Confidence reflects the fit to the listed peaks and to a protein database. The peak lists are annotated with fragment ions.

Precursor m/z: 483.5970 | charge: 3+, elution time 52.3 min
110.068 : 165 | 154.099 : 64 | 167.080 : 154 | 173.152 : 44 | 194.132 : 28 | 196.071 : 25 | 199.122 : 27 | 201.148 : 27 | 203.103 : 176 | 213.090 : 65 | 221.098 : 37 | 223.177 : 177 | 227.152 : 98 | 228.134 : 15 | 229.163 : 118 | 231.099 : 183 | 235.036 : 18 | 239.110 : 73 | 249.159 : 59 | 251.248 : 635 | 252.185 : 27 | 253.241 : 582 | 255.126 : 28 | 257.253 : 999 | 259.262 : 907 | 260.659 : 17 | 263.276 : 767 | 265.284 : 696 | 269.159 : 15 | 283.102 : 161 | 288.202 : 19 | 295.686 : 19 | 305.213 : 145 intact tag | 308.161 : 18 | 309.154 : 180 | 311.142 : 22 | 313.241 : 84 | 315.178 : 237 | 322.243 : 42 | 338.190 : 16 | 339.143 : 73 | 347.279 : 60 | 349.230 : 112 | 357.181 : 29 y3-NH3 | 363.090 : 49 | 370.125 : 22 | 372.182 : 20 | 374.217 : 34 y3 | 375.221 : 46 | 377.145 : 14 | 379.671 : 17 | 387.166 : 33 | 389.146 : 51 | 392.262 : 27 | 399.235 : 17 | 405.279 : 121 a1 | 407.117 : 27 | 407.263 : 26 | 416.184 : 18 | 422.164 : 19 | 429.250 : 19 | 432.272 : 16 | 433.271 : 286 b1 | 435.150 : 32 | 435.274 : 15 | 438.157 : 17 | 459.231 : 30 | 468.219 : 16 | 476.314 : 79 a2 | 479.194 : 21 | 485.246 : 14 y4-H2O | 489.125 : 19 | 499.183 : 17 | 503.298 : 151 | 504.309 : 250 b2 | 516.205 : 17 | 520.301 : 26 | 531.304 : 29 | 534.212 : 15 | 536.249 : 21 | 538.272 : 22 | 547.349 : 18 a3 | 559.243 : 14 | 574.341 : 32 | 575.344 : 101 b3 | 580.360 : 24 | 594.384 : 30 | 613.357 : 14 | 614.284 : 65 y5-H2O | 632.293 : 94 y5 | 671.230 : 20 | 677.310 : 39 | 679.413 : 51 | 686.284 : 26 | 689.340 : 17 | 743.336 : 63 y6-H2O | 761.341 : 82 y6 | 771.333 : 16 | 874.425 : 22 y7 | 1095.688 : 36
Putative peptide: (tmtpro)-QAALEEEQAR
Est. probability: 90%
Elemental formula: C54[13C]7H102N16[15N]2O22
Monoisotopic mass: 1447.7592 Da
Error: +6.9 ppm
Explained intensity: 14%
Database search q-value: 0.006

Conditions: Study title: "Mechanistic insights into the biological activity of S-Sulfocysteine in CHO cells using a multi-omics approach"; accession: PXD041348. The sample derives from Cricetulus griseus. The sample: run type: fraction series; strain: CHO-K1 GS; material: cells; extract: tryptic peptides, high pH reversed-phase fraction; fraction: fraction 1. The digesting enzyme was trypsin. The instrument in this experiment was timsTOF Pro.